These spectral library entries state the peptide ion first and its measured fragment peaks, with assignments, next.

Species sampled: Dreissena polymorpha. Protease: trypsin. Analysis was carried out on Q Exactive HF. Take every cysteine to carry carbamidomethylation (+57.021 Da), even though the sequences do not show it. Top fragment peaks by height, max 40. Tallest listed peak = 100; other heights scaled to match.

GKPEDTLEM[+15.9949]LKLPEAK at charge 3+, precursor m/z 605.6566
129.102 100 y1-H2O
130.087 9 y1-NH3
136.076 13
139.087 4
141.102 8
147.113 12 y1
169.097 6 b2-NH3
175.118 6
186.124 17 b2
199.107 17
201.123 2 y2-NH3
209.140 8
213.776 3
218.150 22 y2
227.103 18
233.131 4
237.134 6
261.126 2
298.139 5 int(PEA)
342.129 14 int(PED)
425.167 4
443.174 6 int(PEDT)
444.244 25 y4
543.948 5 y14+++
557.334 8 y5
615.308 6
679.310 6
685.301 2 int(PEDTLE)
685.420 5 y6
702.371 5 y12++
767.398 4
783.426 9 y14-CH4SO++
798.509 3 y7
815.424 10 y14++
960.502 2
1010.572 4
1074.575 4 y9
1122.612 2
1186.604 5
1187.639 4
Probability correct: 0.99